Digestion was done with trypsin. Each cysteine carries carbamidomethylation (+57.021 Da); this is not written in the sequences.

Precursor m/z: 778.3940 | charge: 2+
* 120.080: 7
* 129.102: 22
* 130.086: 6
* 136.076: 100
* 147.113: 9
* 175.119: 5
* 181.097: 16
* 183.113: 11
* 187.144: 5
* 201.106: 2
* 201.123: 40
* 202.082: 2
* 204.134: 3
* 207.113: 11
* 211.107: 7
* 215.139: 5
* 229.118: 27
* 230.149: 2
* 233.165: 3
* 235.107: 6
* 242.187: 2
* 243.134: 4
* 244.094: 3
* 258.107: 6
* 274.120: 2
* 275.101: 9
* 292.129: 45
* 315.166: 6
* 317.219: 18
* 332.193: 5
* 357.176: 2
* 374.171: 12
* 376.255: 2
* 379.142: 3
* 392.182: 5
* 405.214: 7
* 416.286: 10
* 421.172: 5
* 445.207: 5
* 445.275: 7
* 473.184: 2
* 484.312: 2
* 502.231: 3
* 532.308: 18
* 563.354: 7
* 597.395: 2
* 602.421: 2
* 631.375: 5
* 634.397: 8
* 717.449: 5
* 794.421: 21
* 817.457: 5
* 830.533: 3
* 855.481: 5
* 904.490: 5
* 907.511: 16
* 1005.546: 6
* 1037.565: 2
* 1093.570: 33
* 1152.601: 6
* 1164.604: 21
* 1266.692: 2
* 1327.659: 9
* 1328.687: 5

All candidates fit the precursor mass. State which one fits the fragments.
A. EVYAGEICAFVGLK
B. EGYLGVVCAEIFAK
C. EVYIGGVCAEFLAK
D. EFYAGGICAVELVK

Selected: A, EVYAGEICAFVGLK.

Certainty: 99%
Annotated peaks:
immonium Y: 136.076
int. YAG: 292.129
a2: 201.123
y10: 1093.570
b2: 229.118
y1-H2O: 129.102
y11: 1164.604
y7: 794.421
y3: 317.219
y8: 907.511
b3-H2O: 374.171
int. YA-CO: 207.113
y4: 416.286
y1: 147.113
y12: 1327.659
y6: 634.397
immonium F: 120.080
y5: 563.354
b2-H2O: 211.107
int. YA: 235.107
y1-NH3: 130.086
int. AGE: 258.107
b3: 392.182
b4-H2O: 445.207
int. YAGE: 421.172
int. EI-CO: 215.139
int. EI: 243.134
int. CAF: 379.142
b5-H2O: 502.231
int. IC: 274.120
Likely co-fragmented peptide: KLEIIEEMENSGQIDLLTKK (3+), giving b2 242.187, y3 376.255, b4 484.312, b5 597.395, y5 602.421, y6 717.449, y7 830.533, b7 855.481